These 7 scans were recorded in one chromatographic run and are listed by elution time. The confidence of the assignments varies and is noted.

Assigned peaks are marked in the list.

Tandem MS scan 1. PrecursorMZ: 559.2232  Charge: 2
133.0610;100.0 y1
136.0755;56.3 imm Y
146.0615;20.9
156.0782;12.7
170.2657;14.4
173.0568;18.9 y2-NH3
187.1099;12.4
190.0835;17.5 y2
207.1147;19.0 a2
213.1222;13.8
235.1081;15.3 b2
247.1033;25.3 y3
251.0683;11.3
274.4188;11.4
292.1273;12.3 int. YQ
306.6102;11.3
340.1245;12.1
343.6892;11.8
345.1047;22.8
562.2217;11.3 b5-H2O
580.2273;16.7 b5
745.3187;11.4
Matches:
* YAEDTYQGGN | high, 99%
Monoisotopic mass: 1116.4360 Da; Termini: one end was not made by the enzyme; Residues whose order the peaks leave open: Y1-A2, E3-T5, Y6-Q7

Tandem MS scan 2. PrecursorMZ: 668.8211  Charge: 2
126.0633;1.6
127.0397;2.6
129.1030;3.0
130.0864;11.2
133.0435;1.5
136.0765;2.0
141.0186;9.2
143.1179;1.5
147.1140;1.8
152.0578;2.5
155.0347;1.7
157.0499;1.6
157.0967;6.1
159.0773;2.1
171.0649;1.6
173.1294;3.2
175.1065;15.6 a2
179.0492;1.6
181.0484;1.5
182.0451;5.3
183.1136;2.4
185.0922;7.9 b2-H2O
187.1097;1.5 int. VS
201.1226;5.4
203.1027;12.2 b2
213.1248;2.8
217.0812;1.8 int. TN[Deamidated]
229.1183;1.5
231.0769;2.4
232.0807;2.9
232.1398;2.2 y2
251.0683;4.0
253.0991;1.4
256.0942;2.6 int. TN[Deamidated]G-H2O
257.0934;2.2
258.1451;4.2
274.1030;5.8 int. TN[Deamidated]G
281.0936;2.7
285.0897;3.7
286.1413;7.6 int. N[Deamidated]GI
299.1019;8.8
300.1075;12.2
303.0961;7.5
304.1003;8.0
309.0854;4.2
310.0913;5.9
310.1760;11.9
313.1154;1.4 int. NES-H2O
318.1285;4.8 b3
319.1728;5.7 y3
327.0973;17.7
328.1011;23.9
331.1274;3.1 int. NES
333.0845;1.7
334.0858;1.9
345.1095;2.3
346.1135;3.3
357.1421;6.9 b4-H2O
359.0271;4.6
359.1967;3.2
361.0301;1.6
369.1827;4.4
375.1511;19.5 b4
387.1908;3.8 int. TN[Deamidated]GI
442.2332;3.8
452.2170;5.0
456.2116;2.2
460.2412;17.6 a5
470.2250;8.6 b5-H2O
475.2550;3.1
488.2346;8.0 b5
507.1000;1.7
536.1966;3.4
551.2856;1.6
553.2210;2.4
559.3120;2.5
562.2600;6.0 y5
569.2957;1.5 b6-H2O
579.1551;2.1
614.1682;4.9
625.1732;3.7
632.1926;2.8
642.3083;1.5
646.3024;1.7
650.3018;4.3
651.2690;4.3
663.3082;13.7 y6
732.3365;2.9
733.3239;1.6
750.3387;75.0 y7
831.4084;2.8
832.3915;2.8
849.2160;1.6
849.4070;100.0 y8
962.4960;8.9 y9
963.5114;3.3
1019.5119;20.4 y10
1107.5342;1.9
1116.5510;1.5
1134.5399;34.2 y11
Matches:
* TTN[Deamidated]GIVSTNESGR | high, 99%
Monoisotopic mass: 1335.6266 Da; Residues whose order the peaks leave open: N9-E10, G12-R13

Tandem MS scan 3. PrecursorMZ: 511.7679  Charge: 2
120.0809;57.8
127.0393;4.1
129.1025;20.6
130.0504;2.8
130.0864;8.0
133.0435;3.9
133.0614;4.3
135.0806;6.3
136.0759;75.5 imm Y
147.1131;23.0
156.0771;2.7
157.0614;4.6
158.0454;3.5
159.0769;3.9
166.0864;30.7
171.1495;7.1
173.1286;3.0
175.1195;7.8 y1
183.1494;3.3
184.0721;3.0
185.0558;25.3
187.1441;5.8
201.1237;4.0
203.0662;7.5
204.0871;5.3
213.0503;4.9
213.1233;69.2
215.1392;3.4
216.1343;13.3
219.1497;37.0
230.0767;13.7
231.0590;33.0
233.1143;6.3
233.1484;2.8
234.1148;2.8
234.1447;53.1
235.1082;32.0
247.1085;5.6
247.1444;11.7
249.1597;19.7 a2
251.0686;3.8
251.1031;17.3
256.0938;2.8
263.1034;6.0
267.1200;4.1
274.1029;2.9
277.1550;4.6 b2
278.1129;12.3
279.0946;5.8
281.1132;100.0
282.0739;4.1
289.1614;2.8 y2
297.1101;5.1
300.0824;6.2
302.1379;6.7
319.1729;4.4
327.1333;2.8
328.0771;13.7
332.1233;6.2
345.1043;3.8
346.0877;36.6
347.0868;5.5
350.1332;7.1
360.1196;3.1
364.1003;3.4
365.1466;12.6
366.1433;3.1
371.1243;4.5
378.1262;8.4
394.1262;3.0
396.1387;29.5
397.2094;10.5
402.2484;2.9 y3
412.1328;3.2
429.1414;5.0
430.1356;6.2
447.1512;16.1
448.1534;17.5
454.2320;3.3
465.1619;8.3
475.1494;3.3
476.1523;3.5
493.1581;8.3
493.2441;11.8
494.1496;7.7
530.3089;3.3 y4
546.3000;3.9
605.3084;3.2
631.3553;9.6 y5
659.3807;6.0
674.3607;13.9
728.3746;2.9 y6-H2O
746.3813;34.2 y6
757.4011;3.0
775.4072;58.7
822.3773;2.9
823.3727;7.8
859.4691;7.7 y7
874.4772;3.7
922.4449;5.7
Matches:
* YLDTQLNR | fairly high, 90%
Monoisotopic mass: 1021.5193 Da; Termini: one end was not made by the enzyme; Residues whose order the peaks leave open: none

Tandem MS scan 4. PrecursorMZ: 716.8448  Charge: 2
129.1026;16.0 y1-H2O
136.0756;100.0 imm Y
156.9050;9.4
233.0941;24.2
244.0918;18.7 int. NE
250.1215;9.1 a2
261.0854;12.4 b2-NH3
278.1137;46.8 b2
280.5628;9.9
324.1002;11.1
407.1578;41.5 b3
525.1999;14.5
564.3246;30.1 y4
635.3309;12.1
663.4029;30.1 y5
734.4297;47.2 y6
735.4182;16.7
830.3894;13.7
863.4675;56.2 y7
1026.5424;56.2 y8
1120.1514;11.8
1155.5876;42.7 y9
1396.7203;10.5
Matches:
* YNEYEAVFNRK | high, 99%
Monoisotopic mass: 1431.6783 Da; Termini: one end was not made by the enzyme; Residues whose order the peaks leave open: Y1-N2, F8-K11

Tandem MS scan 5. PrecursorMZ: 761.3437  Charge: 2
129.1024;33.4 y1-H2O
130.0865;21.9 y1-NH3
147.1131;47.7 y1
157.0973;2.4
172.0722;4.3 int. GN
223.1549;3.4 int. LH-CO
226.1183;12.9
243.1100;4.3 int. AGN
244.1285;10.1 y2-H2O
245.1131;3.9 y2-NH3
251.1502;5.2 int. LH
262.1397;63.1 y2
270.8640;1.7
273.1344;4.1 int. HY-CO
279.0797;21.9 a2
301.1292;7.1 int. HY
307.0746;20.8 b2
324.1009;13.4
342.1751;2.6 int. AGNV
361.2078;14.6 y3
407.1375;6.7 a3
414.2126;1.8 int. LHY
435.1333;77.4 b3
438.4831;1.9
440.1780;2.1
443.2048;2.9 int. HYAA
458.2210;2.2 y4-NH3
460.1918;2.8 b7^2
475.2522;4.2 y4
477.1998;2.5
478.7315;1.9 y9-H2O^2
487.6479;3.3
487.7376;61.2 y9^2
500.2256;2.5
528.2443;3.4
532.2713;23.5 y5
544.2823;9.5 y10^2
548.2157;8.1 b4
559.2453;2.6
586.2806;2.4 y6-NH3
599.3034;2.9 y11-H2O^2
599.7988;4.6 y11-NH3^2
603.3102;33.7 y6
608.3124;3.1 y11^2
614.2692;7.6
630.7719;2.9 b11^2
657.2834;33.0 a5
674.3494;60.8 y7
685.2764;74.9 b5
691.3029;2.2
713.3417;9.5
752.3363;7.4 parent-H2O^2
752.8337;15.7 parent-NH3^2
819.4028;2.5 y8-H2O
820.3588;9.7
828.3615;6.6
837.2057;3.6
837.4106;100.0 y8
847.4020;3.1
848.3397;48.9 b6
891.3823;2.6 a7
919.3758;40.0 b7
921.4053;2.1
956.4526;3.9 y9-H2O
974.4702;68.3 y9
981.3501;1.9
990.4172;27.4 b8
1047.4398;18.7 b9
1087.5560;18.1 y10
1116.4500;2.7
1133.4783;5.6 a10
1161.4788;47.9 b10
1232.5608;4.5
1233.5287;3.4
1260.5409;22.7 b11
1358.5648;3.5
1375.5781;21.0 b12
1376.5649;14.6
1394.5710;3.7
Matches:
* C[Pyro-carbamidomethyl]YQLHYAAGNVDK | medium, 75%
* anything else | very low, 25%

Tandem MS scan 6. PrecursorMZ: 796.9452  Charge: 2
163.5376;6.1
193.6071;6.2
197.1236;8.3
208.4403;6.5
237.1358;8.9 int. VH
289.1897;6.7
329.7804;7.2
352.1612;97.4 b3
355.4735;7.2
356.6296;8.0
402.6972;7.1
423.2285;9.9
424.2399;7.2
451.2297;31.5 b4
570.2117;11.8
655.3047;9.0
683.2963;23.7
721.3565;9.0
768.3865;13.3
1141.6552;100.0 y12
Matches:
* DVHVPAAVAGLSISQK isolated at M+1 | low, 60%
* anything else | low, 40%

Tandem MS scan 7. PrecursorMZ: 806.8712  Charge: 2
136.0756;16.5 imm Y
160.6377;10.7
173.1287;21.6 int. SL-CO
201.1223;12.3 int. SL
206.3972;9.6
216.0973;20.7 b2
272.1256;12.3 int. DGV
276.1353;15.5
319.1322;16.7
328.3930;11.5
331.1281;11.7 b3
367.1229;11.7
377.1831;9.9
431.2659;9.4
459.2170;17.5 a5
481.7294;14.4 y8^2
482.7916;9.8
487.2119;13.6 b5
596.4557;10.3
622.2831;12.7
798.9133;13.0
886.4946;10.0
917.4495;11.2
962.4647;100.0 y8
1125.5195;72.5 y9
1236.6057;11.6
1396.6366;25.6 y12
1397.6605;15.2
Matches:
* SQDGVYPSLEEMTR isolated at M+1 | fairly high, 85%
* anything else | very low, 15%
Monoisotopic mass: 1610.7246 Da; Residues whose order the peaks leave open: S1-Q2, G4-V5, P7-R14

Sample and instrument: The study covers Lathyrus oleraceus and Aspergillus oryzae RIB40. Aqueous extracts of colonized peas; SDC lysis, TCEP/CAA reduction-alkylation, Lys-C/trypsin digestion, C18 cleanup; nanoLC C18 85 min gradient, Orbitrap Exploris 480 DDA HCD, technical triplicates. Protein digestion was performed with trypsin. Instrument for these spectra: Orbitrap Exploris 480.